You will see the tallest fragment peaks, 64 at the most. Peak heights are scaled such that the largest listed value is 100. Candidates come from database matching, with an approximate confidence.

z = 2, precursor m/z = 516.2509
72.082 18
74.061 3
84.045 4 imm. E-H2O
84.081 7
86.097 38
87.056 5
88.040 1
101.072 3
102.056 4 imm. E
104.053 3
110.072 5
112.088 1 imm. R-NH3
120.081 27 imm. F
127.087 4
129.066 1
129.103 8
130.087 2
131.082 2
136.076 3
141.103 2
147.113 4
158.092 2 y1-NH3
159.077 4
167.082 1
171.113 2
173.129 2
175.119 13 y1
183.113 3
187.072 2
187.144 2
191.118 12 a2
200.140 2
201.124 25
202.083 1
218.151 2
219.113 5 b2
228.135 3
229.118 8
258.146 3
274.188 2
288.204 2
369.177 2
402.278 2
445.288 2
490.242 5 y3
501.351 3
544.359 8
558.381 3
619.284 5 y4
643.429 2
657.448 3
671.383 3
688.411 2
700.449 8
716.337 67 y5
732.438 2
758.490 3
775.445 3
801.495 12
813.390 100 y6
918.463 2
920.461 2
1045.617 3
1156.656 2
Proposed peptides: {"FAPPEWER": "confident, 98%"}
Modifications: none
Molecular formula: C49H66N12O13
Precursor mass error: +0.0 ppm
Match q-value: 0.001
Precursor neutral mass: 1030.487 Da
Residues whose order the peaks leave open: F1-A2, W6-E7

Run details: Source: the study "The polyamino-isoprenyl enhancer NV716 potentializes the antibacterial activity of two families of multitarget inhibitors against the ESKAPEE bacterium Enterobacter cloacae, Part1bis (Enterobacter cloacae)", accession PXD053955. Material from Enterobacter cloacae was analysed. Proteins were cut into peptides with trypsin. MS used: Q Exactive Plus. Fragment peaks have been charge-reduced to 1+ wherever their charge could be determined.